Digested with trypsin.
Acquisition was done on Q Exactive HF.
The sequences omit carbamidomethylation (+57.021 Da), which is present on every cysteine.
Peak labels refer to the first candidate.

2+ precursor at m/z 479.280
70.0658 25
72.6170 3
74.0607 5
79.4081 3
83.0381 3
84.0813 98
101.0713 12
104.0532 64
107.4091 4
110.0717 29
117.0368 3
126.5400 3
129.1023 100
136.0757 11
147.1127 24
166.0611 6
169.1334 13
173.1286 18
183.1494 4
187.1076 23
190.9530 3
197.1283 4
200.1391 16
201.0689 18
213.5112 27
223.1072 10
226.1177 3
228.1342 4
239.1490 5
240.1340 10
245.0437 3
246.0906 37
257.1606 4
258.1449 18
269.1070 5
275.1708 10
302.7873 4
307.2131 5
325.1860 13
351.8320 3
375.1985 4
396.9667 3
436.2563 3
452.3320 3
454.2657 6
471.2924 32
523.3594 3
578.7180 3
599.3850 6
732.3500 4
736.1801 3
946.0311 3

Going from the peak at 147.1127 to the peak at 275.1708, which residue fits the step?
Gap: 128.0581 | Match: glutamine (Q) | Residue mass: 128.0586

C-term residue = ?
That is lysine (K).

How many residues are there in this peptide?
The peptide has 8 residues.

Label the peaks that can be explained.
y1 +K = 147.1127, y2 +Q = 275.1708, y4 +PV = 471.2924, y5 +K = 599.3850, b2 +MN = 246.0906, y1-H2O = 129.1023, y2-H2O = 257.1606, y2-NH3 = 258.1449, y4-NH3 = 454.2657, int(PVQ) = 325.1860, P immonium = 70.0658, K-NH3 immonium = 84.0813, Q immonium = 101.0713, M immonium = 104.0532

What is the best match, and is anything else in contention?
MNIKPVQK 99%

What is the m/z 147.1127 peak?
The peak at m/z 147.1127 belongs to y1, i.e. the last residue (K), charge 1+.

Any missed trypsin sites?
No, none.